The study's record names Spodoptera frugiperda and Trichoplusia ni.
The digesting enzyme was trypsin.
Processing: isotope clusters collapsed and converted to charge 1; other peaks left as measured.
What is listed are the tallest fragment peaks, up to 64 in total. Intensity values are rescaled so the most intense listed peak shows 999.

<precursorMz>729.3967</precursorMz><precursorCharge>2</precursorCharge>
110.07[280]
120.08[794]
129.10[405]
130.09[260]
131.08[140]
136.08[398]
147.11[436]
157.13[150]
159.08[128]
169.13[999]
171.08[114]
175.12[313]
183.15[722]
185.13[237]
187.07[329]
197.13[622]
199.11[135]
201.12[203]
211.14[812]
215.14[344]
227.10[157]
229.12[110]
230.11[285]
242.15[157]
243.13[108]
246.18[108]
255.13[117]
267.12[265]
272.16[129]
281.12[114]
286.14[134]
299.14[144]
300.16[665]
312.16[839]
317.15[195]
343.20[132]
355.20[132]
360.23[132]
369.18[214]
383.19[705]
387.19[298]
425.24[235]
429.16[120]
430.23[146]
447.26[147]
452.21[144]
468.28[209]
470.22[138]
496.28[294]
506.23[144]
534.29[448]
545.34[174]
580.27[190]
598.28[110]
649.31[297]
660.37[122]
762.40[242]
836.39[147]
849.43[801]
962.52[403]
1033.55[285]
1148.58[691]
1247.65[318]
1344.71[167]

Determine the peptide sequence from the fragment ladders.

The neutral mass is 1456.779 Da for the 2+ precursor at m/z 729.3967.

Here is the y series, read from the C-terminus and starting from water plus a proton (19.018):
y1 147.11: +128.09 = K
y2 246.18: +99.07 = V
y3 360.23: +114.05 = N
y4 447.26: +87.03 = S
y5 534.29: +87.03 = S
y6 649.31: +115.02 = D
y7 762.40: +113.09 = L/I
y8 849.43: +87.03 = S
y9 962.52: +113.09 = L/I
y10 1033.55: +71.03 = A
y11 1148.58: +115.03 = D
y12 1247.65: +99.07 = V
y13 1344.71: +97.06 = P
MH+ - last y ion: 113.08 = L/I

b series, read from the N-terminus, beginning at a proton (1.007):
b2 211.14: +210.13 = tentatively L/I + P, order unknown
b4 425.24: +214.10 = tentatively D + V, order unknown
b5 496.28: +71.04 = A

Spectrum assigned to LPVDALSLDSSNVK (calc. 1456.777 Da). Caveat: nothing in these steps tells L from I.

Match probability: 0.99
Fragment annotation:
* 312.16 = internal PVD
* 211.14 = b(2)+
* 849.43 = y(8)+
* 183.15 = a(2)+
* 383.19 = internal PVDA
* 1148.58 = y(11)+
* 300.16 = internal DAL
* 534.29 = y(5)+
* 147.11 = y(1)+
* 129.10 = y(1)-H2O+
* 962.52 = y(9)+
* 1247.65 = y(12)+
* 387.19 = internal DALS
* 649.31 = y(6)+
* 496.28 = b(5)+
* 1033.55 = y(10)+
* 130.09 = y(1)-NH3+
* 762.40 = y(7)+
* 425.24 = b(4)+
* 468.28 = a(5)+
* 1344.71 = y(13)+
* 447.26 = y(4)+
* 430.23 = y(4)-NH3+
* 286.14 = internal VDA
* 343.20 = y(3)-NH3+
* 360.23 = y(3)+
* 272.16 = internal ALS
* 246.18 = y(2)+